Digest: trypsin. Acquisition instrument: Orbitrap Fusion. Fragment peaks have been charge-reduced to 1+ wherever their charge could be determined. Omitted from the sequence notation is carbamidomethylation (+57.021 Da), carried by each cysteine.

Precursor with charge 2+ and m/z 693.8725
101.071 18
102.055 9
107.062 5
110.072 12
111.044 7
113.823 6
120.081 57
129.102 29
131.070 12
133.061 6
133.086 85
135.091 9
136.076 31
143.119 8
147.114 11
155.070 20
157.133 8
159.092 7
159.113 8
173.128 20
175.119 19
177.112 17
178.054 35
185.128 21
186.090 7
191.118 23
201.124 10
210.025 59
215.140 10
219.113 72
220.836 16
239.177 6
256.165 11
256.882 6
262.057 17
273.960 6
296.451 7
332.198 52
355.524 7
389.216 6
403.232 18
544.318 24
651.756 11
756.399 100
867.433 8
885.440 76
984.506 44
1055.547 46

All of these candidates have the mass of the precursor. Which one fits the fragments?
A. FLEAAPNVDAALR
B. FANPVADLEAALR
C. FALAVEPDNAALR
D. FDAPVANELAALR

C, i.e. FALAVEPDNAALR.

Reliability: 0.99
Annotated peaks: y7 (756.399), y8 (885.440), b2 (219.113), F immonium (120.081), b3 (332.198), y10 (1055.547), y9 (984.506), y5 (544.318), a2 (191.118), int(AL) (185.128), y1 (175.119), b4 (403.232), int(ALA) (256.165), E immonium (102.055), y8-H2O (867.433), int(AL-CO) (157.133)